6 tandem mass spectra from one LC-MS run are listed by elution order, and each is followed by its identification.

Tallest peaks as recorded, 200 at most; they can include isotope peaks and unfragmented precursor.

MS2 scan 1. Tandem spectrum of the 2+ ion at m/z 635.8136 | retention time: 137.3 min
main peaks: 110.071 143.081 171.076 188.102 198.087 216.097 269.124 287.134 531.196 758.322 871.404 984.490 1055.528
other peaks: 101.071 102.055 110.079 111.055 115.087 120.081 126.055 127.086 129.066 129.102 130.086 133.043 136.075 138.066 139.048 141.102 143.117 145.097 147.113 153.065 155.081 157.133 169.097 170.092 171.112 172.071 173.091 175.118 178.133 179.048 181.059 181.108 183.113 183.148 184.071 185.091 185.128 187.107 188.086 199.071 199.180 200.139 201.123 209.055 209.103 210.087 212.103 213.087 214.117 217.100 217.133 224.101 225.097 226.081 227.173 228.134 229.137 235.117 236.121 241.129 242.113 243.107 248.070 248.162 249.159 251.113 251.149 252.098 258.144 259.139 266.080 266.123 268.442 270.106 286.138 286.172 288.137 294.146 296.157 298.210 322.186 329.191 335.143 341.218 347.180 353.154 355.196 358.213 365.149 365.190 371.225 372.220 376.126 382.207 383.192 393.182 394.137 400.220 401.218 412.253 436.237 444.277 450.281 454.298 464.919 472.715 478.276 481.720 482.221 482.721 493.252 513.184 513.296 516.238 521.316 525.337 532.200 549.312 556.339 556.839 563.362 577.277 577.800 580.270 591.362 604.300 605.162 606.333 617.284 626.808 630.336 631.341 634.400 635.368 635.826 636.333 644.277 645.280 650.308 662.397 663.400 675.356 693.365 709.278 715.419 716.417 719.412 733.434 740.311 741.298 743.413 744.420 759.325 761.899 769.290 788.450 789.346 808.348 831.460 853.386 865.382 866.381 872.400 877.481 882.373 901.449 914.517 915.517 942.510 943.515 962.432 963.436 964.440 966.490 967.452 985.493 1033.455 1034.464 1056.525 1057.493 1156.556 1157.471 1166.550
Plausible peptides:
* NTAIINIHAGSC[+57.0215] (99%)
Precursor mass error: -0.7 ppm
Explained intensity: 63%
Bonds covered: 9 of 11
Protein match: Gastrokine-2 (GKN2, Q86XP6)
Assigned peaks: b2 at 216.097; y8 at 871.404; b3 at 287.134; y5 at 531.196; y9 at 984.490; y7 at 758.322; y10 at 1055.528; a2 at 188.102; b3-H2O at 269.124; b2-H2O at 198.087; immonium H at 110.071; y6 at 644.277; b2-NH3 at 199.071; internal INIH at 478.276; b4 at 400.220; y1 at 179.048; internal AG at 129.066; y8 iso1 at 872.400; internal NIH at 365.190; a3 at 259.139; internal HA at 209.103; internal IIN at 341.218; b3-NH3 at 270.106; internal AG-CO at 101.071; y9 iso1 at 985.493; internal IN at 228.134; y10 iso1 at 1056.525; internal AI-CO at 157.133; internal AI at 185.128; y7 iso1 at 759.325; internal TA-CO at 145.097; y2 at 266.080; b4-H2O at 382.207; internal TA at 173.091; y5 iso1 at 532.200; internal AIIN at 412.253; y5-H2O at 513.184; y6 iso1 at 645.280; y4 at 394.137; b2 iso1 at 217.100; internal TA-H2O at 155.081; internal IHA at 322.186; internal IH at 251.149; b4-NH3 at 383.192; internal II-CO at 199.180; immonium C(cam) at 133.043; b8 at 877.481; y7-H2O at 740.311; internal IN-CO at 200.139; internal II at 227.173; y7-NH3 at 741.298; internal HAG at 266.123; internal IINI at 454.298; parent-H2O++ at 626.808; y4-H2O at 376.126; b3 iso1 at 288.137; internal HAGS at 353.154; y2-H2O at 248.070; b5 at 513.296; internal IN iso1 at 229.137; internal HA-CO at 181.108; internal AII at 298.210

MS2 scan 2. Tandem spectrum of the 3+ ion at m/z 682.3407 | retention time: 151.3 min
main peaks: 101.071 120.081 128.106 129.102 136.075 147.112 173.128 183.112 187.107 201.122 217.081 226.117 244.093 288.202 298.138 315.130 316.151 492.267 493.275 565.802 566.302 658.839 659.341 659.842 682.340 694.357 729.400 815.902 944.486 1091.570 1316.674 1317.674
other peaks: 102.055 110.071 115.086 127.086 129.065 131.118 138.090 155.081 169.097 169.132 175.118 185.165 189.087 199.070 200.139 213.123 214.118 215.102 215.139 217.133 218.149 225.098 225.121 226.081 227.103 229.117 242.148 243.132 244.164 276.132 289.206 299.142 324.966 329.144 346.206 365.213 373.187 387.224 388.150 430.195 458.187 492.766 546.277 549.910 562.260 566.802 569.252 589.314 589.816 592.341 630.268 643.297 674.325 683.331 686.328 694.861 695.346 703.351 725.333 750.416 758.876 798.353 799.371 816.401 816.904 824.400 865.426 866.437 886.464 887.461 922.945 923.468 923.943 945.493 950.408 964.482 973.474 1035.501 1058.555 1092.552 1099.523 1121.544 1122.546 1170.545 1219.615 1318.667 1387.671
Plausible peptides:
* VTDVNEAPQFSQHVFQAK (99%)
Precursor mass error: -0.6 ppm
Explained intensity: 71%
Bonds covered: 16 of 17
Protein match: Cadherin-17 (CDH17, Q12864)
Assigned peaks: y11++ at 658.839; y11 at 1316.674; a2 at 173.128; y11++ iso1 at 659.341; b3 at 316.151; y11 iso1 at 1317.674; internal NE at 244.093; y12++ at 694.357; parent+++ at 682.340; y14++ at 815.902; b2 at 201.122; y4 at 493.275; b3-H2O at 298.138; y8 at 944.486; immonium F at 120.081; y11++ iso2 at 659.842; y9 at 1091.570; internal PQ at 226.117; y1-H2O at 129.102; internal NEA at 315.130; internal DV-CO at 187.107; internal TD at 217.081; y1 at 147.112; b2-H2O at 183.112; immonium Q at 101.071; y6 at 729.400; y11 iso2 at 1318.667; y12++ iso1 at 694.861; immonium H at 110.071; internal DVN at 329.144; y2 at 218.149; internal NE-H2O at 226.081; y16++ at 922.945; internal DVNE at 458.187; y13++ at 758.876; y14++ iso1 at 816.401; immonium E at 102.055; y15++ at 865.426; y14++ iso2 at 816.904; internal PQF at 373.187; y10 at 1219.615; y8 iso1 at 945.493; internal TD-H2O at 199.070; y5 at 592.341; y17++ at 973.474; internal TDVN at 430.195; internal QF at 276.132; b11-H2O at 1170.545; internal AP at 169.097; internal PQFSQH at 725.333; y9++ at 546.277; internal DV at 215.102; internal TD-CO at 189.087; b3-H2O iso1 at 299.142; y3 at 346.206; y2-H2O at 200.139; internal VN at 214.118

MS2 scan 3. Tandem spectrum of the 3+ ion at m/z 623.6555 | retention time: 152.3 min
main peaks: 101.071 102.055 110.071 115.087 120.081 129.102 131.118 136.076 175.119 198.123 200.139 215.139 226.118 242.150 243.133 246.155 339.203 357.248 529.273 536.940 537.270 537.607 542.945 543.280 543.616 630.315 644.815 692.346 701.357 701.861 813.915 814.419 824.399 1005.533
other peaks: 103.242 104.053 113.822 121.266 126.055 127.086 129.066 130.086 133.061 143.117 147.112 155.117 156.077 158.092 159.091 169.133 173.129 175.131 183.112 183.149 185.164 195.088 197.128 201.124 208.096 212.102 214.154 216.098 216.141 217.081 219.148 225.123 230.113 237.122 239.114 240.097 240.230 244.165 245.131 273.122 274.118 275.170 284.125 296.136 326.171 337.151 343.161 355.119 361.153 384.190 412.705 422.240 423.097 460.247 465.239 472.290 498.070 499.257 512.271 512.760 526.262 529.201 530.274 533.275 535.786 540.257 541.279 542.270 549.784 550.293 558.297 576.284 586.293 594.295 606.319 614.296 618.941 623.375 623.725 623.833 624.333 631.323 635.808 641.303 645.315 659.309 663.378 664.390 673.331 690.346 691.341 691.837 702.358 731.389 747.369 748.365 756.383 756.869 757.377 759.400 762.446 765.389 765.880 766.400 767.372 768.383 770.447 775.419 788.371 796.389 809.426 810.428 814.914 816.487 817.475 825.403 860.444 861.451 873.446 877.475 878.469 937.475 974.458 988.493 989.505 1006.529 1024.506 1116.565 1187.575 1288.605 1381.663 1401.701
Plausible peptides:
* LEPQLTYSIGHTPADAR (99%)
Precursor mass error: +1.0 ppm
Explained intensity: 61%
Bonds covered: 13 of 16
Protein match: NAD(P)H dehydrogenase [quinone] 1 (NQO1, P15559)
Assigned peaks: y2 at 246.155; internal PQ at 226.118; y5 at 529.273; y15+++ at 542.945; a2 at 215.139; y8 at 824.399; y15++ at 813.915; y13++ at 701.357; b2 at 243.133; internal QL at 242.150; immonium H at 110.071; immonium Y at 136.076; immonium Q at 101.071; y1 at 175.119; y15+++ iso1 at 543.280; y6 at 630.315; y12++ at 644.815; y15++ iso1 at 814.419; y13++ iso1 at 701.861; internal PQL at 339.203; y15+++ iso2 at 543.616; internal PQ-CO at 198.123; y13-H2O++ at 692.346; immonium E at 102.055; y12 at 1288.605; y11++ at 594.295; y10++ at 512.760; internal SI at 201.124; y10 at 1024.506; y5 iso1 at 530.274; y15++ iso2 at 814.914; y9 at 937.475; y7 at 767.372; b2-H2O at 225.123; y11 at 1187.575; y6 iso1 at 631.323; y14++ at 765.389; y13++ iso2 at 702.358; y14-NH3++ at 756.869; y12++ iso1 at 645.315; y8 iso1 at 825.403; internal SI-H2O at 183.112; y14-H2O++ at 756.383; y14-NH3++ iso1 at 757.377; y12-H2O++ at 635.808; y7++ at 384.190; y13 at 1401.701; y4-NH3++ at 208.096; internal QL-CO at 214.154; internal PAD at 284.125; y9-H2O++ at 460.247; internal PQLTYS at 690.346; internal SI-CO at 173.129; internal GH at 195.088; internal GHT at 296.136; internal HT at 239.114; y8++ at 412.705; a2 iso1 at 216.141; y1-NH3 at 158.092

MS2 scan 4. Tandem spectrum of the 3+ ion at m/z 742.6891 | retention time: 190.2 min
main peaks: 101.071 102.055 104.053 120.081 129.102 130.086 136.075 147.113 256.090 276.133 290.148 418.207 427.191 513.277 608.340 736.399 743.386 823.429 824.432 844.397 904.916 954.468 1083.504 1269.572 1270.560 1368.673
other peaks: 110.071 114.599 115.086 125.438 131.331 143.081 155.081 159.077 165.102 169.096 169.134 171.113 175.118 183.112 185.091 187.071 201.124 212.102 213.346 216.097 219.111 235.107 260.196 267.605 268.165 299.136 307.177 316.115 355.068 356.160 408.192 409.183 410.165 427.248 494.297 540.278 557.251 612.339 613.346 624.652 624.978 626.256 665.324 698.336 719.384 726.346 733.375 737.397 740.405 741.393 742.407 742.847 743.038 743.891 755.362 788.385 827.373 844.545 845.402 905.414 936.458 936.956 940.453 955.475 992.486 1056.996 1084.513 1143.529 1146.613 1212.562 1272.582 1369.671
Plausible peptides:
* AAFQPNSQIGEEMSQNSFIK (99%)
Precursor mass error: +1.4 ppm
Explained intensity: 65%
Bonds covered: 14 of 19
Protein match: Apoptotic chromatin condensation inducer in the nucleus (ACIN1, Q9UKV3)
Assigned peaks: immonium F at 120.081; y7 at 823.429; internal FQ at 276.133; y11 at 1269.572; y8 at 954.468; b8 at 844.397; y1 at 147.113; y9 at 1083.504; immonium Q at 101.071; immonium E at 102.055; y1-NH3 at 130.086; y5 at 608.340; internal QPNS at 427.191; b4 at 418.207; y1-H2O at 129.102; b3 at 290.148; y7 iso1 at 824.432; immonium M at 104.053; y16++ at 904.916; y6 at 736.399; internal GE at 187.071; b2 at 143.081; internal SQ at 216.097; y9 iso1 at 1084.513; y8-H2O at 936.458; y10 at 1212.562; y8 iso1 at 955.475; y4 at 494.297; b9-NH3 at 940.453; internal PN at 212.102; b8-NH3 at 827.373; y2 at 260.196; internal PNSQI at 540.278; y16++ iso1 at 905.414; b12 at 1272.582; internal AF at 219.111; internal PNS at 299.136; internal GE-CO at 159.077; b8 iso1 at 845.402; internal GEE at 316.115; y6 iso1 at 737.397; a2 at 115.086; b11 at 1143.529; internal IG at 171.113; internal SF at 235.107

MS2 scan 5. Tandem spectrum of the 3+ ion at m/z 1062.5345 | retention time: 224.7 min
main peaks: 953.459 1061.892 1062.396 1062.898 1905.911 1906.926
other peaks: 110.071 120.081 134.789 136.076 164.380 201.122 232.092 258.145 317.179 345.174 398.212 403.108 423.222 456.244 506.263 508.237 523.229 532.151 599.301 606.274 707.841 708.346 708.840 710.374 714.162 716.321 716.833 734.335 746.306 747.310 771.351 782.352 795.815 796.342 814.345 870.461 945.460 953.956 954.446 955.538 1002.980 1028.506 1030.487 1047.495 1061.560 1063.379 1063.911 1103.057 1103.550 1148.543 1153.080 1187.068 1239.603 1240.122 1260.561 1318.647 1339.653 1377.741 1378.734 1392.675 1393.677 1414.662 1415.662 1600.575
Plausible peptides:
* SSGLYSLSSVVTVPSSSLGTQTYIC[+57.0215]NVNHK (90%)
Precursor mass error: +3.3 ppm
Explained intensity: 34%
Bonds covered: 12 of 29
Assigned peaks: y17++ at 953.459; y17 at 1905.911; y17 iso1 at 1906.926; y17++ iso1 at 953.956; b14 at 1377.741; b14 iso1 at 1378.734; b7 at 708.346; y20++ iso1 at 1103.550; a4 at 317.179; y18++ at 1002.980; y23++ at 1239.603; b3 at 232.092; b4 at 345.174; immonium Y at 136.076; y8-NH3 at 1030.487; y6 at 771.351; b5 at 508.237; internal SL at 201.122; y3 at 398.212; y25++ at 1339.653; y8 at 1047.495; y20++ at 1103.057; y9 at 1148.543; y22-H2O++ at 1187.068; internal SGL at 258.145; immonium H at 110.071

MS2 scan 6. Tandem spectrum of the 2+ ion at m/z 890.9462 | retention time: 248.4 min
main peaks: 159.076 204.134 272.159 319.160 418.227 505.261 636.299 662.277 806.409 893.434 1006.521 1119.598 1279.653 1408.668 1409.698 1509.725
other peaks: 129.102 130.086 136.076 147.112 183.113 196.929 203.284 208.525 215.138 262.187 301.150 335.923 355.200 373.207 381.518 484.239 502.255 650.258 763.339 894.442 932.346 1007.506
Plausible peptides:
* TGLTEC[+57.0215]ILSGIMSVN[+0.9840]GK (99%)
Precursor mass error: +1.8 ppm
Explained intensity: 86%
Bonds covered: 14 of 16
Assigned peaks: y9 at 893.434; y3 at 319.160; y10 at 1006.521; y12 at 1279.653; y8 at 806.409; y6 at 636.299; y11 at 1119.598; b2 at 159.076; b3 at 272.159; y13 at 1408.668; y2 at 204.134; y5 at 505.261; y14 at 1509.725; y4 at 418.227; b6 at 662.277; b4 at 373.207; y9 iso1 at 894.442; b5 at 502.255; internal LT at 215.138; b5-H2O at 484.239; y1-NH3 at 130.086; y3-H2O at 301.150; b4-H2O at 355.200; y1 at 147.112; y1-H2O at 129.102

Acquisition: The sample was sourced from Homo sapiens. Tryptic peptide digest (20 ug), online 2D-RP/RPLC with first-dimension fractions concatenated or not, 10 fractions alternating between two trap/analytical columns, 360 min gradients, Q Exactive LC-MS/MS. Experimental condition: fraction: 06. Spectra were acquired by HCD fragmentation.